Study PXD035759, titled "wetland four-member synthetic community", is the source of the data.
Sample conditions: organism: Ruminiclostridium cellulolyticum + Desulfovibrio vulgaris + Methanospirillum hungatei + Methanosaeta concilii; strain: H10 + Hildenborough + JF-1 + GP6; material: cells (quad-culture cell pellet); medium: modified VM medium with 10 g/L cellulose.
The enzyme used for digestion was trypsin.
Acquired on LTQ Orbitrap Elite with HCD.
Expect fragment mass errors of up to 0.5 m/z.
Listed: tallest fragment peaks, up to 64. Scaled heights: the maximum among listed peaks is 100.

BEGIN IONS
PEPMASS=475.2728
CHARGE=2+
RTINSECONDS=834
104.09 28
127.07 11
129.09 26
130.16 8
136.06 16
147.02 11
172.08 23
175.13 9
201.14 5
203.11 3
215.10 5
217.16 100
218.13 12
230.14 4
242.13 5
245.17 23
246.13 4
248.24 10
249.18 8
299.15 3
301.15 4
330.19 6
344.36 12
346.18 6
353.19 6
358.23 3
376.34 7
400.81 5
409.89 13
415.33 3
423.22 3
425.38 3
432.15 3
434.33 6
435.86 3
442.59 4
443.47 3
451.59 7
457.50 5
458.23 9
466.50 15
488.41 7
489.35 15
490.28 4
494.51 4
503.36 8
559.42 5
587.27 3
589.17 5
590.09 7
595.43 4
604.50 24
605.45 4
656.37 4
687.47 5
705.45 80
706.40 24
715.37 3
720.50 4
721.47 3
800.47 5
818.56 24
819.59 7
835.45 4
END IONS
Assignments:
a2 217.16
y6 705.45
y1-H2O 129.09
y5 604.50
y7 818.56
y6 13C 706.40
b2 245.17
y4 489.35
precursor-H2O²⁺ 466.50
y7²⁺ 409.89
y6-H2O²⁺ 344.36
y1 147.02
y2 248.24
y3 376.34
y7 13C 819.59
b3 346.18
y6-H2O 687.47
y7-H2O 800.47
y2-H2O 230.14
y4 13C 490.28
y5 13C 605.45
y3-H2O 358.23
Candidates, best first:
1. MLTDLKTK, secure
Calculated mass: 948.5314 Da
Mass error: -0.4 ppm
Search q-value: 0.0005
Neutral mass: 948.531 Da
Residues the ladder does not order: none